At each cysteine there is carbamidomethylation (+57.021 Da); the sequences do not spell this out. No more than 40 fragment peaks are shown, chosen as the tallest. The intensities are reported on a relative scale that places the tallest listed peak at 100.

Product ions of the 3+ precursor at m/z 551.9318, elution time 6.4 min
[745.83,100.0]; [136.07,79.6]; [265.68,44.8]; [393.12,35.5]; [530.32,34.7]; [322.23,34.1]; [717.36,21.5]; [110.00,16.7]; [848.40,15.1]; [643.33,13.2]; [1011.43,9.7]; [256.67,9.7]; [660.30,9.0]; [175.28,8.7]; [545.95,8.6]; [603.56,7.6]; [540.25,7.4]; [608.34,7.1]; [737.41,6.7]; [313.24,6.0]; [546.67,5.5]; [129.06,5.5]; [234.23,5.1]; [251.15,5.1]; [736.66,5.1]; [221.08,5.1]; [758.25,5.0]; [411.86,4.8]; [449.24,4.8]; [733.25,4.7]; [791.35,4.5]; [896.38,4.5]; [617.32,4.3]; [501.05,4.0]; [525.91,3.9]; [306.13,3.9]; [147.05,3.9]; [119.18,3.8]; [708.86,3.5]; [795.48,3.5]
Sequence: YGNIRYEDIHSMR
Match confidence: 99%
Close rivals: none in contention
Monoisotopic mass: 1652.7729 Da
Explained intensity: 77%
Measured neutral mass: 1652.774 Da
Order not fixed by the main ion series: I4-R5, Y6-E7
Matched peaks:
y12^2+ 745.83
imm Y 136.07
y4^2+ 265.68
y3 393.12
y4 530.32
y5^2+ 322.23
y11^2+ 717.36
imm H 110.00
y5 643.33
b8 1011.43
y10^2+ 660.30
y1 175.28
prec-18^3+ 545.95
b2 221.08
y6 758.25
b7 896.38
y8^2+ 525.91
y2 306.13

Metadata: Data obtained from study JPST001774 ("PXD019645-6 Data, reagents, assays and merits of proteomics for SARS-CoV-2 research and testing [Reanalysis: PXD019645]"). Protease for the digest: trypsin. MS/MS acquired on Orbitrap Fusion Lumos. Expect fragment mass errors of up to 0.5 m/z.